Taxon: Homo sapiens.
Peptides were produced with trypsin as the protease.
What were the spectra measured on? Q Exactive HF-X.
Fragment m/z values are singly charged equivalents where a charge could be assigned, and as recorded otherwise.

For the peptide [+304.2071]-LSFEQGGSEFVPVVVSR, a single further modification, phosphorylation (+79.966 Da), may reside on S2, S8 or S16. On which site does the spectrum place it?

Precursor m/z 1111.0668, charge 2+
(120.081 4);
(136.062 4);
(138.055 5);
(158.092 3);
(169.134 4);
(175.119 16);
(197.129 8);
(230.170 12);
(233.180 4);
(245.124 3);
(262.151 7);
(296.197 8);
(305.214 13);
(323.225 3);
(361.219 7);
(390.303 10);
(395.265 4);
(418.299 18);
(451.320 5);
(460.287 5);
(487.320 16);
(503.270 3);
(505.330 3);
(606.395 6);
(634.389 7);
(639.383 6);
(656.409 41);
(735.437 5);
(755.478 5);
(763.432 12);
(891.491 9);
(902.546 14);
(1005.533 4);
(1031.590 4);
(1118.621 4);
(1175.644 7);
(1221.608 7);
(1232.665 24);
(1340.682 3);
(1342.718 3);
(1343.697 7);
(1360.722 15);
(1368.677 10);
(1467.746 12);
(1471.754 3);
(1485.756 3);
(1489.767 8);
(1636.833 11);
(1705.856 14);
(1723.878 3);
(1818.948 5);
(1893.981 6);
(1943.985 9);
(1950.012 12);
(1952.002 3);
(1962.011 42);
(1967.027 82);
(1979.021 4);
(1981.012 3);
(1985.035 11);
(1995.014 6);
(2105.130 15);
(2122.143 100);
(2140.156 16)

It is S2, and not S8, that fits y12 at 1232.665, y13 at 1360.722 and y15 at 1636.833. What is seen for y6 at 656.409, y12 at 1232.665 and y13 at 1360.722 fits S2 and does not fit S16. S2 carries the modification: [+304.2071]-LS[+79.9663]FEQGGSEFVPVVVSR.

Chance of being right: 0.99
Annotation:
175.119: y1
262.151: y2
361.219: y3
460.287: y4
656.409: y6
755.478: y7
902.546: y8
1031.590: y9
1118.621: y10
1175.644: y11
1232.665: y12
1360.722: y13
1489.767: y14
1636.833: y15
418.299: b1
158.092: y1-NH3
245.124: y2-NH3
639.383: y6-NH3
1342.718: y13-H2O
1343.697: y13-NH3
1471.754: y14-H2O
1705.856: y16-H3PO4
487.320: b2-H3PO4
634.389: b3-H3PO4
763.432: b4-H3PO4
891.491: b5-H3PO4
1005.533: b7-H3PO4
1221.608: b9-H3PO4
1368.677: b10-H3PO4
1467.746: b11-H3PO4
390.303: a1
169.134: int VP-CO
197.129: int VP
296.197: int VPV
395.265: int VPVV
120.081: imm(F)
305.214: intact tag